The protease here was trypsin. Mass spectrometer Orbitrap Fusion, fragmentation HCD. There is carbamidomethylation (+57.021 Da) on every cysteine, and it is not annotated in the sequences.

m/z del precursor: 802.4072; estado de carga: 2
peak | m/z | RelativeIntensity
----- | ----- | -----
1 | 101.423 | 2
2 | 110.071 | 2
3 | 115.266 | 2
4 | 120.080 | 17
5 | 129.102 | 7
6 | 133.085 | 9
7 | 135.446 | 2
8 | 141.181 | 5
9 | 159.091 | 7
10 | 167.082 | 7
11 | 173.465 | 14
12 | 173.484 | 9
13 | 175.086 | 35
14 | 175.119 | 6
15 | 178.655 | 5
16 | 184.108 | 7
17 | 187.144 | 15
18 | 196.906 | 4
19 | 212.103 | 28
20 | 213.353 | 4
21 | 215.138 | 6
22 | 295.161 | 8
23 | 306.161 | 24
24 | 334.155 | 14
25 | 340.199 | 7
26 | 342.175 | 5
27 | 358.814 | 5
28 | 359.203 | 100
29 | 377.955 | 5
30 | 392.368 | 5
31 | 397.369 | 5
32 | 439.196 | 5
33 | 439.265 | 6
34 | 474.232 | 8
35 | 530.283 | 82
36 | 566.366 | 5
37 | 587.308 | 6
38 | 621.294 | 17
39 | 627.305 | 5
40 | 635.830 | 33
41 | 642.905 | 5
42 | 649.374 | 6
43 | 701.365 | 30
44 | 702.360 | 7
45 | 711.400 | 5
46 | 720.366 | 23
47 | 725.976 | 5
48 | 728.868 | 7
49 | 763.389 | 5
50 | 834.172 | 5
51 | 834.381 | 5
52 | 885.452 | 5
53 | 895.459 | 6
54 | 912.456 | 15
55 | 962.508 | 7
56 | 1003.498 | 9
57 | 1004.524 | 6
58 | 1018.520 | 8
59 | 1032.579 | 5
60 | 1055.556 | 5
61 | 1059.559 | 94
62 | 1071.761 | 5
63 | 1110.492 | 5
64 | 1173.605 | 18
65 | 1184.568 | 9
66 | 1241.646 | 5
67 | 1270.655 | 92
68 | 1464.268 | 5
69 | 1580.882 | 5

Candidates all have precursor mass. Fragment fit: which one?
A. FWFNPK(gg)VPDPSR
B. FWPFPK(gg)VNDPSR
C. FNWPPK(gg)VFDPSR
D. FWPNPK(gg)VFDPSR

Final answer: D, FWPNPK(gg)VFDPSR. Ion types: b and y; matched: 7 for A, 9 for B, 9 for C and 14 for D.

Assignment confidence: almost certain
Assignments: {"y3": 359.20, "y8": 1059.56, "y10": 1270.66, "y8 2+": 530.28, "y10 2+": 635.83, "int PK(gg)VFD": 701.37, "int PN": 212.10, "a2": 306.16, "y6": 720.37, "y9": 1173.61, "imm F": 120.08, "y5": 621.29, "b2": 334.16, "y4": 474.23, "int PK(gg)": 340.20, "y6-H2O": 702.36, "imm W": 159.09, "y11 2+": 728.87, "y7": 962.51, "int PN-CO": 184.11, "y9 2+": 587.31, "y1": 175.12, "int PK(gg)V": 439.27, "y3-NH3": 342.18}